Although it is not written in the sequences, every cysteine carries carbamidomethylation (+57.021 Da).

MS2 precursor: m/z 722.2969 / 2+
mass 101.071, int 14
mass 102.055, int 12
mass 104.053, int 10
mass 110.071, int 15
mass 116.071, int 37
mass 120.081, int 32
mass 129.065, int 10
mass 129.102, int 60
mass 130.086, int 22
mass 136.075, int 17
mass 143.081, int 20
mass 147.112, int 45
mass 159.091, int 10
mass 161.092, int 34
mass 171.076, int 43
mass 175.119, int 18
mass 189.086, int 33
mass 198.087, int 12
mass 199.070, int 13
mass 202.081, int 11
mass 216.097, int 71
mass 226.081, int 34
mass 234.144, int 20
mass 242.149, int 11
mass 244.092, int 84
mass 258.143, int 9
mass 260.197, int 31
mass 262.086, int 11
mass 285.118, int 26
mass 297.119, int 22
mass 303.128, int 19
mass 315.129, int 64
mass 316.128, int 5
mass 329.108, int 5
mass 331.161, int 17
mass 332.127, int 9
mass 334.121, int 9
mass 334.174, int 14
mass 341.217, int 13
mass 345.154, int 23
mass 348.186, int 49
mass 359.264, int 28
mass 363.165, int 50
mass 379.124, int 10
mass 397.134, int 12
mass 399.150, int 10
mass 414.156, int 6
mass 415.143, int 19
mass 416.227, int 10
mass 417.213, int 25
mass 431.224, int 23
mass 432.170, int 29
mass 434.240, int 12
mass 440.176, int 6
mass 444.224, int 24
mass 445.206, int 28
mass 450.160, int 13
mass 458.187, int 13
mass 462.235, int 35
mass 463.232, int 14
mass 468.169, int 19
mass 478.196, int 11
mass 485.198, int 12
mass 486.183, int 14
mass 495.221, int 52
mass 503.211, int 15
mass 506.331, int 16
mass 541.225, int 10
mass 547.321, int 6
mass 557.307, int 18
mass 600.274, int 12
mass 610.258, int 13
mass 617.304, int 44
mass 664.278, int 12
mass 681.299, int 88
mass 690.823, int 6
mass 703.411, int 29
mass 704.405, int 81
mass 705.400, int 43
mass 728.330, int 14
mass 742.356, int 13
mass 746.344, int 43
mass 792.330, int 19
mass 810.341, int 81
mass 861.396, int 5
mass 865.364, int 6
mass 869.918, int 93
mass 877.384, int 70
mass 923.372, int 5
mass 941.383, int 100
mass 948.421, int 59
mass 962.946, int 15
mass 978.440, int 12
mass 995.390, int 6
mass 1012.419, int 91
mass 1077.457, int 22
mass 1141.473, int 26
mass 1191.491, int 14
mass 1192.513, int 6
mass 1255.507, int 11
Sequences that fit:
1) STNEAMEWM(+15.99)NSK, 0.99
Formula: C58H90N16O23S2 | Share of listed intensity explained: 51% | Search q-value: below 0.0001 | Protein: Heat shock 70 kDa protein 4 (Hspa4, Q61316) | Protein positions: 738-749 | Organism: Mus musculus | Observed mass: 1442.579 Da | Residues whose order the peaks leave open: S1-T2
Peak assignments:
147.112	y1
234.144	y2
348.186	y3
495.221	y4
681.299	y5
810.341	y6
941.383	y7
1012.419	y8
1255.507	y10
189.086	b2
303.128	b3
432.170	b4
503.211	b5
129.102	y1-H2O
130.086	y1-NH3
331.161	y3-NH3
431.224	y4-CH4SO
478.196	y4-NH3
617.304	y5-CH4SO
664.278	y5-NH3
746.344	y6-CH4SO
792.330	y6-H2O
877.384	y7-CH4SO
923.372	y7-H2O
948.421	y8-CH4SO
995.390	y8-NH3
1077.457	y9-CH4SO
171.076	b2-H2O
285.118	b3-H2O
414.156	b4-H2O
415.143	b4-NH3
485.198	b5-H2O
486.183	b5-NH3
161.092	a2
297.119	int(NEA-H2O)
315.129	int(NEA)
332.127	int(EAM)
102.055	imm(E)
104.053	imm(M)
159.091	imm(W)

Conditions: Species: Mus musculus. The sample: material: whole brain; genotype: wild type (Grb2 fl/fl control). Peptides were produced with trypsin as the protease. The fragmentation method was HCD, and the measurements were made on Q Exactive Plus.